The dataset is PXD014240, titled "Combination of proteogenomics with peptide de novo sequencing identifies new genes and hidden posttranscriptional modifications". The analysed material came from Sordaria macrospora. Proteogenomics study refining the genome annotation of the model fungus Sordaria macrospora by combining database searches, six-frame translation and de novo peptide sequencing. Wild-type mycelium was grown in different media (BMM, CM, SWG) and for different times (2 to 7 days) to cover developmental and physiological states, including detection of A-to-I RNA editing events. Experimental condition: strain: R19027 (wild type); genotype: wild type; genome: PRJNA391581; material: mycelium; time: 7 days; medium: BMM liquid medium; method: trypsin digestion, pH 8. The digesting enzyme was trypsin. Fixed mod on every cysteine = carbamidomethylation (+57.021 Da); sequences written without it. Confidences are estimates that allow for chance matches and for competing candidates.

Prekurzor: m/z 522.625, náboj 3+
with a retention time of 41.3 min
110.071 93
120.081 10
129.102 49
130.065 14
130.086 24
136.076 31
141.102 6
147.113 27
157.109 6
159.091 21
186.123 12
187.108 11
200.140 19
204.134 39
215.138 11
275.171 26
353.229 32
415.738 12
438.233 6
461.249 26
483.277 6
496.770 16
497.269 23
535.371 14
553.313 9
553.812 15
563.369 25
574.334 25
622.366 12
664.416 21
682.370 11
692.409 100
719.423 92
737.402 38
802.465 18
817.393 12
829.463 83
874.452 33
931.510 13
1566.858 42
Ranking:
1. RPVPLEHYLWAGK - 0.99
Modifications: none
Intensity explained: 70%
Bonds covered: 9 of 12
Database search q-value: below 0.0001
Taxon: Sordaria macrospora
Precursor neutral mass: 1564.853 Da
Order taken from the database: R1-V3, P4-L5
Fragment annotation: 692.409 -> b_6, 110.071 -> imm H, 829.463 -> b_7, 129.102 -> y_1-H2O, 204.134 -> y_2, 737.402 -> y_6, 874.452 -> y_7, 353.229 -> b_3, 136.076 -> imm Y, 147.113 -> y_1, 275.171 -> y_3, 461.249 -> y_4, 574.334 -> y_5, 563.369 -> b_5, 130.086 -> y_1-NH3, 159.091 -> imm W, 664.416 -> a_6, 496.770 -> b_8++, 535.371 -> a_5, 186.123 -> y_2-H2O, 187.108 -> y_2-NH3, 553.313 -> b_9++